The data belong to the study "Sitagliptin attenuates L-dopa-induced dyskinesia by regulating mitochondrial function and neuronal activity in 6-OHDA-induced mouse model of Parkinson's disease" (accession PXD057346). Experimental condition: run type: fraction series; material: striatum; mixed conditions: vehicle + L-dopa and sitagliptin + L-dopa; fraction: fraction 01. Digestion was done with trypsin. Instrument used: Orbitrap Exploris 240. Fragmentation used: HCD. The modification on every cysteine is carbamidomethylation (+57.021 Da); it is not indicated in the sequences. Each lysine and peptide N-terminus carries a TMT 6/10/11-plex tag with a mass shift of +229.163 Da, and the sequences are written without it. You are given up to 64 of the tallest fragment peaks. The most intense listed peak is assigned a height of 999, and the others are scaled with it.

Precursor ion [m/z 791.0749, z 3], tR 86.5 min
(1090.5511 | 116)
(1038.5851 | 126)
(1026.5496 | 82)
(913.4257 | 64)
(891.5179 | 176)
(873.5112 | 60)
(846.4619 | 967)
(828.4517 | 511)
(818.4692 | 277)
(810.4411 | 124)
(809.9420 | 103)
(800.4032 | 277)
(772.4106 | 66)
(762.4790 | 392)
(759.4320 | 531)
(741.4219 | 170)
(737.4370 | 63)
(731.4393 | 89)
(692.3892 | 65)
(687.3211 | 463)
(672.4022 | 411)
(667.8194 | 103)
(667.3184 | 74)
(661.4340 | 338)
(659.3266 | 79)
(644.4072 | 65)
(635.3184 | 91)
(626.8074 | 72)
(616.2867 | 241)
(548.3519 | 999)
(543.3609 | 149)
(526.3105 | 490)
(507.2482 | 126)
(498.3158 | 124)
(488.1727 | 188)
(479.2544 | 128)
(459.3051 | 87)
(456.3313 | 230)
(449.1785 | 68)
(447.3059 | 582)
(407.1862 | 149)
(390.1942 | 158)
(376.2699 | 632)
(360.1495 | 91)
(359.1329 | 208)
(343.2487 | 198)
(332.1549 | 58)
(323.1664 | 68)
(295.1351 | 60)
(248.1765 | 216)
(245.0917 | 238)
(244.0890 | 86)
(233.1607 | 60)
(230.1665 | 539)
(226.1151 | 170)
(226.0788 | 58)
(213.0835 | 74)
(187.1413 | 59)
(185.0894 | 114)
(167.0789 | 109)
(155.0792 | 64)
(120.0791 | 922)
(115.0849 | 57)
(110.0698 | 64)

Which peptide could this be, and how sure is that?
LISESSPM[+15.9949]NEFETLTAK (0.99)

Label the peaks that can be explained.
m/z 548.3519: y(3)
m/z 846.4619: b(6)
m/z 120.0791: F immonium
m/z 376.2699: y(1)
m/z 447.3059: y(2)
m/z 230.1665: tag ion
m/z 759.4320: b(5)
m/z 828.4517: b(6)-H2O
m/z 672.4022: b(4)
m/z 762.4790: y(5)
m/z 661.4340: y(4)
m/z 818.4692: a(6)
m/z 245.0917: internal PM[+15.9949]
m/z 456.3313: b(2)
m/z 359.1329: internal PM[+15.9949]N
m/z 343.2487: b(1)
m/z 488.1727: internal PM[+15.9949]NE
m/z 891.5179: y(6)
m/z 741.4219: b(5)-H2O
m/z 543.3609: b(3)
m/z 1038.5851: y(7)
m/z 1090.5511: b(8)
m/z 185.0894: internal SP
m/z 167.0789: internal SP-H2O
m/z 731.4393: a(5)
m/z 244.0890: internal NE
m/z 1026.5496: b(8)-CH4SO
m/z 644.4072: y(4)-NH3
m/z 873.5112: y(6)-H2O
m/z 226.0788: internal NE-H2O

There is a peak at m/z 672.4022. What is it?
At m/z 672.4022 the ion is b(4), which denotes the first 4 residues (LISE), charge 1+.

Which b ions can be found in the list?
b1, b2, b3, b4, b5, b6 and b8.